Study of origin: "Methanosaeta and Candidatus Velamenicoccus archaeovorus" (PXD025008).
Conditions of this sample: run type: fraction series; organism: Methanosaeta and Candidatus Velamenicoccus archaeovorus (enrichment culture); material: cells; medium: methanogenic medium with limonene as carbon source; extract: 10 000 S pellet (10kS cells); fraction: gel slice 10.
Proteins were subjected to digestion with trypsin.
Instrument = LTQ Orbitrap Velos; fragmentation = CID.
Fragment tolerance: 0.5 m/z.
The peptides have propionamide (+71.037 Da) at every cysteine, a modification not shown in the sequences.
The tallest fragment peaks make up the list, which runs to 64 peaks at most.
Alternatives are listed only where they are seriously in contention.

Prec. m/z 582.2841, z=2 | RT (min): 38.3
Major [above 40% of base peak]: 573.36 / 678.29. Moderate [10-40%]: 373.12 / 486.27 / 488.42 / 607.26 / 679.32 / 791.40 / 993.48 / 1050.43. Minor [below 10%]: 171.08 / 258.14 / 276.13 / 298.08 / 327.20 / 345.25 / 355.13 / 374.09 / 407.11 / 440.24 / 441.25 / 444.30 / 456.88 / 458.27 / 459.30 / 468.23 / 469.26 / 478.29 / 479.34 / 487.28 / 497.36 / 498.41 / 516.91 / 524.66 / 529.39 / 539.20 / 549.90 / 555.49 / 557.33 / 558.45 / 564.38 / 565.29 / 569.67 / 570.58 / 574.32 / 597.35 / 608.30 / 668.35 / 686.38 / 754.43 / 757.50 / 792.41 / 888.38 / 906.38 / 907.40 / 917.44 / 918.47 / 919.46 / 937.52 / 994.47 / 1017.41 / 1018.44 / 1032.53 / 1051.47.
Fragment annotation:
mz,ion
276.13,y2 +EK
407.11,y3 +M
478.29,y4 +A
607.26,y5 +E
678.29,y6 +A
791.40,y7 +I
906.38,y8 +D
993.48,y9 +S
497.36,y9^2+
1050.43,y10 +G
373.12,b4
486.27,b5 +I
557.33,b6 +A
686.38,b7 +E
1017.41,b10 +AME
488.42,y9-H2O^2+
1032.53,y10-H2O
355.13,b4-H2O
468.23,b5-H2O
539.20,b6-H2O
668.35,b7-H2O
345.25,a4
458.27,a5
573.36,parent-H2O^2+
374.09,b4 13C
469.26,b5-H2O 13C
479.34,y4 13C
487.28,b5 13C
608.30,y5 13C
679.32,y6 13C
792.41,y7 13C
907.40,y8 13C
994.47,y9 13C
1018.44,b10 13C
1051.47,y10 13C
Hits:
1. IGSDIAEAMEK [0.99]
Share of listed intensity explained: 87%; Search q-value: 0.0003; Residues the ladder does not order: none